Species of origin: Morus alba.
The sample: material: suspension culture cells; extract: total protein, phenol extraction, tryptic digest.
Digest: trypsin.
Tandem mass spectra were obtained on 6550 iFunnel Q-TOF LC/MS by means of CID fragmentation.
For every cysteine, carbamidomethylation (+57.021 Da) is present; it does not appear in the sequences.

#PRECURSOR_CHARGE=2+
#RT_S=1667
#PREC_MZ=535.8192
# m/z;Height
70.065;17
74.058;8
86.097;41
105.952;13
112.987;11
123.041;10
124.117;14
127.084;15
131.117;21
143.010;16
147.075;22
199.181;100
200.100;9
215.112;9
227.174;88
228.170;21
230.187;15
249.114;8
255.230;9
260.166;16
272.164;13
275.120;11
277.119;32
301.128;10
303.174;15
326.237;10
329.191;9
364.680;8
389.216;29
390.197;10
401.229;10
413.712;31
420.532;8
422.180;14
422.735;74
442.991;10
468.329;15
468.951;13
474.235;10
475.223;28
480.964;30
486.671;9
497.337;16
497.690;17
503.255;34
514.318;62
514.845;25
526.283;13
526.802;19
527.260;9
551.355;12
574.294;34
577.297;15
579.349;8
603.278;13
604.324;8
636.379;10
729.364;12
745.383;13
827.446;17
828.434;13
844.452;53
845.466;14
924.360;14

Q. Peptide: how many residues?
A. The peptide is 10 residues long.

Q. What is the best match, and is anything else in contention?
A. LIVK(+43.01)ASSGPR
ID confidence: highly likely

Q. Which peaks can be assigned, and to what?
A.
- y2, 272.16
- y3, 329.19
- y5, 503.26
- y6, 574.29
- y7, 745.38
- y8, 844.45
- y8^2+, 422.74
- b2, 227.17
- b3, 326.24
- b4, 497.34
- y7-17^2+, 364.68
- y8-17, 827.45
- b5-17, 551.36
- a2, 199.18
- parent-18^2+, 526.80
- Imm-P, 70.07
- Imm-L/I, 86.10

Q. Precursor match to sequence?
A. Theoretical m/z 535.8195; mass error -0.5 ppm.

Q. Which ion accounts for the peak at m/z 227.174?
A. The peak at m/z 227.174 is assigned to b2, which represents the first 2 residues (LI), charge 1+.